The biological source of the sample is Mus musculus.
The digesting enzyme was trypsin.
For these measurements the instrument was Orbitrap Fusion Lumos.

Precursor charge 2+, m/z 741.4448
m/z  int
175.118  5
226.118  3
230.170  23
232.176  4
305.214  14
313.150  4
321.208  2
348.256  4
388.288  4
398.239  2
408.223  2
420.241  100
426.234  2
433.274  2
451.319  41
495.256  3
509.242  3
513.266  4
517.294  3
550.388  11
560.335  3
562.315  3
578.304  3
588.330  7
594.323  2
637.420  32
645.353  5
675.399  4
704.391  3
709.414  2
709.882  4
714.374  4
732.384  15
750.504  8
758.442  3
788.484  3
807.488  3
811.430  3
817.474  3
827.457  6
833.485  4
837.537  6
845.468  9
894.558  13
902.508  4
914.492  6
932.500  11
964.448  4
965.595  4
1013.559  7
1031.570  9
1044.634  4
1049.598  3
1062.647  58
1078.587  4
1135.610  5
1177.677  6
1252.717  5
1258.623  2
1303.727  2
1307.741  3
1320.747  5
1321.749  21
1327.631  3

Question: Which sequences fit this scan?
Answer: (tmtpro)-DPAGSISVK(tmtpro)
Posterior probability: 0.99

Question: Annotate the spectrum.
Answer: 226.118 int(PAG), 305.214 intact tag, 313.150 int(PAGS), 420.241 b1, 426.234 int(PAGSI), 451.319 y1, 513.266 int(PAGSIS), 517.294 b2, 550.388 y2, 560.335 a3, 588.330 b3, 637.420 y3, 645.353 b4, 704.391 a5, 714.374 b5-H2O, 732.384 b5, 750.504 y4, 817.474 a6, 827.457 b6-H2O, 837.537 y5, 845.468 b6, 894.558 y6, 914.492 b7-H2O, 932.500 b7, 965.595 y7, 1013.559 b8-H2O, 1031.570 b8, 1044.634 y8-H2O, 1062.647 y8

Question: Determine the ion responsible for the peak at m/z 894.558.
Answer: m/z 894.558 is assigned as y6, that is, the last 6 residues (GSISVK), charge 1+.

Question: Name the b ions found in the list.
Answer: b1, b2, b3, b4, b5, b6, b7 and b8.

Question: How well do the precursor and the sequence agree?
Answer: Referenced to the computed m/z of 741.4446, the error is +0.3 ppm.

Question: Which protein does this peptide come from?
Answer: Cordon-bleu protein-like 1 (Cobll1, Q3UMF0), residues 512 to 520.